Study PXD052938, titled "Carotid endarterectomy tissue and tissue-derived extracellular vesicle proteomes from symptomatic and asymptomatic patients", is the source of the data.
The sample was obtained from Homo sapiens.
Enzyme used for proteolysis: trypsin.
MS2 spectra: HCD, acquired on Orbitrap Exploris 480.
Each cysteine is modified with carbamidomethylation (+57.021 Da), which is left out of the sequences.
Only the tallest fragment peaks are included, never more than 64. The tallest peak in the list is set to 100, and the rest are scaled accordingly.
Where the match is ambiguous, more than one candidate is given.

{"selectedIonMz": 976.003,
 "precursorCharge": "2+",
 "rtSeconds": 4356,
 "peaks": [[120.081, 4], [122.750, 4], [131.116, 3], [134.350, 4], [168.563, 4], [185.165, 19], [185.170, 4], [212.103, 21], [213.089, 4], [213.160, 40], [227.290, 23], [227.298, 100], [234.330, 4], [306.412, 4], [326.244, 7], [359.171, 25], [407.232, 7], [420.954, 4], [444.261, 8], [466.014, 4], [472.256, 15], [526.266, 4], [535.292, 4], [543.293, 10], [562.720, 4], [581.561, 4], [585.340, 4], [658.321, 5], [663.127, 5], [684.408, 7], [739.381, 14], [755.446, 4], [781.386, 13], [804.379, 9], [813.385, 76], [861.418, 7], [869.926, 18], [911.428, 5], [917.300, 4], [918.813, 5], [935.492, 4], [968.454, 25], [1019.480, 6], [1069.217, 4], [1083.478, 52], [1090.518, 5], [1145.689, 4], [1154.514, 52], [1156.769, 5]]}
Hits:
1. VILPNFLAN[+0.9840]GGDGFQM[+15.9949]IK (prob. 0.99)
Calculated mass: 1949.9921 Da
Share of listed intensity explained: 67%
Bond coverage: 10 of 17
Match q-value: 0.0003
Protein: 5'-nucleotidase (NT5E, P21589)
Observed mass: 1949.991 Da
Ions assigned: {"120.081": "Imm-F", "185.165": "a2", "212.103": "int PN", "213.160": "b2", "326.244": "b3", "359.171": "int PNF", "407.232": "y3", "472.256": "int LPNF", "535.292": "y4", "543.293": "int PNFLA", "658.321": "int PNFLAN[+0.9840]", "684.408": "b6", "739.381": "y6", "781.386": "y15-64^2+", "804.379": "y15-18^2+", "813.385": "y15^2+", "861.418": "y16-17^2+", "869.926": "y16^2+", "911.428": "y8", "968.454": "y9", "1019.480": "y10-64", "1083.478": "y10", "1090.518": "y11-64", "1154.514": "y11"}